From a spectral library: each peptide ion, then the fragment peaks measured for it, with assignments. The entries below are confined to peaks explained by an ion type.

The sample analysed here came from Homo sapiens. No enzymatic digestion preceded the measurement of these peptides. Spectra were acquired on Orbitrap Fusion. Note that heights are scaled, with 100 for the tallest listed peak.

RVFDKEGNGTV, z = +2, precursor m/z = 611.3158
pico 159.077 intens. 7 internal-GT
pico 219.134 intens. 9 y2
pico 256.177 intens. 8 b2
pico 379.203 intens. 9 b6-H2O++
pico 403.245 intens. 11 b3
pico 416.720 intens. 14 b7++
pico 473.740 intens. 6 b8++
pico 501.247 intens. 11 b4-NH3
pico 518.274 intens. 100 b4
pico 552.777 intens. 14 b10++
pico 602.311 intens. 31 parent-H2O++
pico 602.800 intens. 22 parent-NH3++
pico 646.368 intens. 28 b5
pico 747.416 intens. 18 a6
pico 775.409 intens. 30 b6
pico 804.439 intens. 7 a7
pico 832.431 intens. 25 b7
pico 946.476 intens. 17 b8
pico 985.482 intens. 23 b9-H2O
pico 986.470 intens. 7 b9-NH3
pico 1003.495 intens. 37 b9
pico 1086.533 intens. 27 b10-H2O
Confidence: 99%

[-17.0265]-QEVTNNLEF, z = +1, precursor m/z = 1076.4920
pico 312.157 intens. 29 a3
pico 330.142 intens. 23 internal-TNN
pico 340.151 intens. 57 b3
pico 342.176 intens. 17 internal-NNL
pico 423.189 intens. 54 b4-H2O
pico 441.198 intens. 36 b4
pico 652.260 intens. 100 b6-NH3
pico 669.285 intens. 46 b6
pico 782.369 intens. 43 b7
Confidence: 98%

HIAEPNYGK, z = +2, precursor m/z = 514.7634
pico 110.072 intens. 79 immonium H
pico 129.102 intens. 28 y1-H2O
pico 130.086 intens. 11 y1-NH3
pico 136.076 intens. 27 immonium Y
pico 147.113 intens. 11 y1
pico 204.135 intens. 23 y2
pico 212.103 intens. 25 internal-PN
pico 223.156 intens. 100 a2
pico 251.150 intens. 43 b2
pico 304.177 intens. 15 b3-H2O
pico 322.188 intens. 7 b3
pico 367.198 intens. 29 y3
pico 375.166 intens. 17 internal-PNY
pico 423.236 intens. 4 a4
pico 432.187 intens. 5 internal-PNYG
pico 451.231 intens. 31 b4
pico 464.215 intens. 5 y4-NH3
pico 481.241 intens. 8 y4
pico 561.268 intens. 14 y5-NH3
pico 578.294 intens. 93 y5
pico 662.326 intens. 25 b6
pico 689.327 intens. 10 y6-H2O
pico 707.336 intens. 5 y6
pico 778.375 intens. 48 y7
pico 891.456 intens. 18 y8
pico 1028.512 intens. 10 parent
Confidence: 99%